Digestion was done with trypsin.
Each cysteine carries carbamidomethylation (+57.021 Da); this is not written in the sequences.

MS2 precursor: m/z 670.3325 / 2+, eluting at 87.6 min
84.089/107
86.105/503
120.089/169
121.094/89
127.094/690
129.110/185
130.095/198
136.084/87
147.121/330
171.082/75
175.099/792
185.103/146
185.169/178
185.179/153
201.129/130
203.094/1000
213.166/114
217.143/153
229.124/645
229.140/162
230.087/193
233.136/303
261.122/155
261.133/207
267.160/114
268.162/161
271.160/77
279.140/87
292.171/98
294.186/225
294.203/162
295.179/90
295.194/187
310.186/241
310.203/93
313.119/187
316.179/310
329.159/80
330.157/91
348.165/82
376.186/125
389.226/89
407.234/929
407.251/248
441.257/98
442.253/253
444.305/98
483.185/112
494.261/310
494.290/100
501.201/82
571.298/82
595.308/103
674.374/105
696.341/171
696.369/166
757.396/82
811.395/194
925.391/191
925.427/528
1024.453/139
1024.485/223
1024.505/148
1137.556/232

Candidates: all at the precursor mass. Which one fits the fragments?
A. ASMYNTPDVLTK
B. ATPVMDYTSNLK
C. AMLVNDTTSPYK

Select C (AMLVNDTTSPYK). For the b and y ions, the match counts are 0 for A, 0 for B and 8 for C.

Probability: 0.99
What each peak is:
407.234	y3
494.261	y4
595.308	y5
696.369	y6
811.395	y7
925.427	y8
1024.485	y9
1137.556	y10